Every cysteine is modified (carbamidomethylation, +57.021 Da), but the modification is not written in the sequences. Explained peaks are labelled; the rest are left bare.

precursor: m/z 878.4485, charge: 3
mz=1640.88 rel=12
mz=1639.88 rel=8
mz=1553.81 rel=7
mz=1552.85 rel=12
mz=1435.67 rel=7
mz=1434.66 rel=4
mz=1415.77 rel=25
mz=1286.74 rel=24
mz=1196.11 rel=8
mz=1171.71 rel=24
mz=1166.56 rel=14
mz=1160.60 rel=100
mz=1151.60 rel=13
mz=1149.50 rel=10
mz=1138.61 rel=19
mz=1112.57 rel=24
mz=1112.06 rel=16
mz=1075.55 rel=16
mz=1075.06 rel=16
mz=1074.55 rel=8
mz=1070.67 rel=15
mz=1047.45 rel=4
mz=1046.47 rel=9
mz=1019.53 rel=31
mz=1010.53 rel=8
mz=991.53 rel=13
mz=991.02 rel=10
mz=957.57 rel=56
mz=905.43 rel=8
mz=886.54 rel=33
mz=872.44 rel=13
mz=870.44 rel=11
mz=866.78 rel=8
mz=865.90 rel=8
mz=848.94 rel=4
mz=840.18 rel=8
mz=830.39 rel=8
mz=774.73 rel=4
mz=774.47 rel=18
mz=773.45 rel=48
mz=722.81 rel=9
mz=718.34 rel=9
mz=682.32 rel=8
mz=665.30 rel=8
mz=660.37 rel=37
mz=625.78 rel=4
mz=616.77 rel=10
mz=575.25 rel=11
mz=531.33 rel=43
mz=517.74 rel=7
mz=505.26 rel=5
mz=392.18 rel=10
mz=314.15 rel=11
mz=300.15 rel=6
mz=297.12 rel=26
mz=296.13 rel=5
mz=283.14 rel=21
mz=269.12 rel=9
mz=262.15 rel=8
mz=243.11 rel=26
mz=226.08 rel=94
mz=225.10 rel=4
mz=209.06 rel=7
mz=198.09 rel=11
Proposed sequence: no reliable match
Precursor neutral mass: 2632.324 Da

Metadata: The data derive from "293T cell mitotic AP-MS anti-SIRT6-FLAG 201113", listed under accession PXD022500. Material from Homo sapiens was analysed. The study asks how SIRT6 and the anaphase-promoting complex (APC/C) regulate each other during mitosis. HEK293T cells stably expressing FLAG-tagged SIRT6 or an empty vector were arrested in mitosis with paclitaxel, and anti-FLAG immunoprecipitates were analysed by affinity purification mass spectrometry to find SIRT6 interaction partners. Conditions of this sample: strain: HEK293T; material: cells; treatment: paclitaxel (mitotic arrest); time: mitosis; medium: DMEM with 10% fetal bovine serum; extract: anti-FLAG immunoprecipitation, in-gel digest. Protease for the digest: trypsin. Peptides were fragmented with HCD and the spectra were recorded on Q Exactive HF.